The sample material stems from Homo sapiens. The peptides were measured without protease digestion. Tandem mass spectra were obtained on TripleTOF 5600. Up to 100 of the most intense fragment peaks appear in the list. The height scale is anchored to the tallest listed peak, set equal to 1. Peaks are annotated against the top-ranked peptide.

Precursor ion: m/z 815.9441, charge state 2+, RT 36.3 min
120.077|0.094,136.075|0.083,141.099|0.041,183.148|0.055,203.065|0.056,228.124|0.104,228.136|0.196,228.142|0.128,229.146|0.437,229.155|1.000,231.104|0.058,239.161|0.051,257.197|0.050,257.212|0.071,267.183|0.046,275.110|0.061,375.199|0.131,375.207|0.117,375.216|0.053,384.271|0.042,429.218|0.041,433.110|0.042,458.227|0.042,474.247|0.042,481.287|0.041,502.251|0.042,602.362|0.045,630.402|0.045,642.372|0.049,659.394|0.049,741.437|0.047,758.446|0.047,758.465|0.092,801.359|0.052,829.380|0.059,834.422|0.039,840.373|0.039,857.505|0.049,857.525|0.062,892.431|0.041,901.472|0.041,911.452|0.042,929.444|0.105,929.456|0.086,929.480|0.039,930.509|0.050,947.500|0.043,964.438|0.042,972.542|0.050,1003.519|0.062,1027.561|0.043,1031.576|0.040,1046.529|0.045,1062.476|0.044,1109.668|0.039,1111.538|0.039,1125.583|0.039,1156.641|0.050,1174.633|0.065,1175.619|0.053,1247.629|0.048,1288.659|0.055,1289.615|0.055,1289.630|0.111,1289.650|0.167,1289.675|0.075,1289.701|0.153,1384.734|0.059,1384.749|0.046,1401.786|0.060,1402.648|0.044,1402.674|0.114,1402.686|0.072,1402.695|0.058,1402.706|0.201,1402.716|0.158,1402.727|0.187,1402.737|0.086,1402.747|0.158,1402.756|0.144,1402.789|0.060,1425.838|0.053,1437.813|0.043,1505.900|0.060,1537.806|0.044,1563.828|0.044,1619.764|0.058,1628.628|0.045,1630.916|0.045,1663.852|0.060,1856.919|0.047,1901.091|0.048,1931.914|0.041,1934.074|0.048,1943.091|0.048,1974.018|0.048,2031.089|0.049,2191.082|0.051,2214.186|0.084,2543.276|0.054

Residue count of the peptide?
Length: 15 residues.

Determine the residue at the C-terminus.
Leucine or isoleucine, L/I.

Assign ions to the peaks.
229.155 y2 | 228.136 b2 | 375.199 b3 | 602.362 b5 | 659.394 b6 | 758.465 b7 | 857.525 b8 | 972.542 b9 | 1174.633 b11 | 1289.630 b12 | 1402.716 b13 | 642.372 b6-NH3 | 741.437 b7-NH3 | 1156.641 b11-H2O | 1384.734 b13-H2O | 1175.619 b11+i

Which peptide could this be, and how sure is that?
LNFVKGVVDSDDLPL
Match probability: 0.99
Also possible: nothing close